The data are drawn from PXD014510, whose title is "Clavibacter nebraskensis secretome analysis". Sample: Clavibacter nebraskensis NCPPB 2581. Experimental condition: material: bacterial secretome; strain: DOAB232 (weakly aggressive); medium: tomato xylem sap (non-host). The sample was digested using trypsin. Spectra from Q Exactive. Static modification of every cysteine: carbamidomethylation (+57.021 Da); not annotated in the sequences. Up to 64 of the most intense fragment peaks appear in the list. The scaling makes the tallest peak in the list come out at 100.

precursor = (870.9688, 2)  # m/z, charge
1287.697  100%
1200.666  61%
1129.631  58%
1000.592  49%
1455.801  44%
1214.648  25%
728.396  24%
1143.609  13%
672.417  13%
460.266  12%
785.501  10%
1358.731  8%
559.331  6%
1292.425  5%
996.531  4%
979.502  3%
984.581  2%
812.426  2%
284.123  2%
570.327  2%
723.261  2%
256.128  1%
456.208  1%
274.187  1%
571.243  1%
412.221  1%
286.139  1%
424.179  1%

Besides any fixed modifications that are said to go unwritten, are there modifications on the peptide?
Negative.

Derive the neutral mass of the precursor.
By the relation M = (m/z − 1.00728) × 2, M is 1739.923 Da.

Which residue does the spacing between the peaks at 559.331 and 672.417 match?
For a gap of 113.086, the match is leucine or isoleucine (L/I), with residue mass 113.084.

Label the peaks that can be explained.
1287.697 is y11, 1200.666 is y10, 1129.631 is y9, 1000.592 is y8, 1455.801 is y13, 728.396 is y13^2, 672.417 is y5, 460.266 is y3, 785.501 is y6, 1358.731 is y12, 559.331 is y4, 284.123 is internal-DPA, 256.128 is internal-PAS, 456.208 is internal-PASAE, 274.187 is y2, 286.139 is b3

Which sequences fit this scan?
AVDPASAEQSLLVWVR
Confidence: secure, 99%

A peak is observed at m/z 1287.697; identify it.
Identity of m/z 1287.697: y11 - the last 11 residues (SAEQSLLVWVR), charge 1+.

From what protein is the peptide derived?
Branched-chain amino acid ABC transporter,permease component (livH, A0AAI9ELF1), residues 33 to 48.